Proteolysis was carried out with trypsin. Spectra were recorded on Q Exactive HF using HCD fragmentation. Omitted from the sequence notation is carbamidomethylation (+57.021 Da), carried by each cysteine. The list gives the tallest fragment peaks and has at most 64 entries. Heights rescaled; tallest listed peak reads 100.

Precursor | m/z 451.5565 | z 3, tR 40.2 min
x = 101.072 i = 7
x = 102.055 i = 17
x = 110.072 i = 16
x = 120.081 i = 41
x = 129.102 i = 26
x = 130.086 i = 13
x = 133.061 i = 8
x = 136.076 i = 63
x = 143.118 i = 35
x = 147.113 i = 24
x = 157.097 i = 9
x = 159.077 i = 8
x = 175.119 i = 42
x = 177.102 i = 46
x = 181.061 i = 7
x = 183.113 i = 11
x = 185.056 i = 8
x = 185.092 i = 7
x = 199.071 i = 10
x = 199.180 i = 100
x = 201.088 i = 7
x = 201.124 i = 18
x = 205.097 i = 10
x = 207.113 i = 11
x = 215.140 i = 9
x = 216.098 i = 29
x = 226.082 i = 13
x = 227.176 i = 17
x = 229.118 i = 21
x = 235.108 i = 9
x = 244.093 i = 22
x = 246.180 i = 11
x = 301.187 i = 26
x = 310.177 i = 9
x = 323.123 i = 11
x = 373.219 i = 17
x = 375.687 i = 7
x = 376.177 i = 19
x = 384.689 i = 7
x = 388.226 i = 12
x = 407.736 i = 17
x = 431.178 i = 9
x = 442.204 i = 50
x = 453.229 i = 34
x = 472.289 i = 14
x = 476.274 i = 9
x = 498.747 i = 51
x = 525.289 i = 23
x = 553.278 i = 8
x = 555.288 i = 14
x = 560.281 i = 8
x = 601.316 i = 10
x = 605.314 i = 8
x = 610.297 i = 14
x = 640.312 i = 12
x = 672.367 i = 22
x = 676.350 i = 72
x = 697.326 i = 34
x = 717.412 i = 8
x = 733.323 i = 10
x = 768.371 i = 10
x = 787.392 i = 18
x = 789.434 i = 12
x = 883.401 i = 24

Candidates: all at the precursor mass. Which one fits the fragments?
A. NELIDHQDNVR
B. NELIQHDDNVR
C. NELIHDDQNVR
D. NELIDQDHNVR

Answer D: NELIDQDHNVR. The matched b and y ions number 9 for A, 7 for B, 7 for C and 11 for D.

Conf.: 99%
Assignments: 175.119 y1; 388.226 y3; 525.289 y4; 640.312 y5; 768.371 y6; 384.689 y6++; 883.401 y7; 442.204 y7++; 498.747 y8++; 555.288 y9++; 244.093 b2; 375.687 y6-H2O++; 376.177 y6-NH3++; 226.082 b2-H2O; 453.229 b4-NH3; 216.098 a2; 101.072 immonium Q; 102.055 immonium E; 110.072 immonium H